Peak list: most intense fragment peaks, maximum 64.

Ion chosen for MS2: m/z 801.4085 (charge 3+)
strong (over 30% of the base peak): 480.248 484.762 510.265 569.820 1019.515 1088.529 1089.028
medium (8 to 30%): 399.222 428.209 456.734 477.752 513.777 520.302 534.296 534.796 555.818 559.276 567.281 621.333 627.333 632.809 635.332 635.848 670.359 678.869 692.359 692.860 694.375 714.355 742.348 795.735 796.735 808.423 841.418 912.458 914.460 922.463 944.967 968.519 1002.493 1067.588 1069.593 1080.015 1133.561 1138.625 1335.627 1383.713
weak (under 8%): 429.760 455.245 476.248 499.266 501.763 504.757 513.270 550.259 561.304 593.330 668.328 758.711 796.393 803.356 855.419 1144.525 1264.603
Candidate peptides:
* LIGDAAK(cam)NQVAMNPNNTIFDAK (65%)
* another sequence or form (35%)
Neutral mass: 2401.204 Da
Assignments: 480.248 y4, 593.330 y5 +I, 694.375 y6 +T, 808.423 y7 +N, 922.463 y8 +N, 1019.515 y9 +P, 510.265 y9++, 1133.561 y10 +N, 567.281 y10++, 1264.603 y11 +M, 632.809 y11++, 1335.627 y12 +A, 668.328 y12++, 1002.493 y18++, 1088.529 y20++ +GD, 399.222 b4, 968.519 b9, 484.762 b9++, 1067.588 b10 +V, 534.296 b10++, 1138.625 b11 +A, 569.820 b11++, 635.332 b12++ +M, 1383.713 b13 +N, 692.359 b13++, 1080.015 y20-NH3++, 476.248 b9-NH3++, 561.304 b11-NH3++, 795.735 prec-NH3+++, 499.266 internal AK(cam)NQ, 534.796 b10++ isotope, 692.860 b13++ isotope, 1089.028 y20++ isotope

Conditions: The sample is from Adineta vaga. Recorded for this sample: material: whole animal soluble protein extract. Digestion of the proteins employed trypsin. MS used: timsTOF Pro.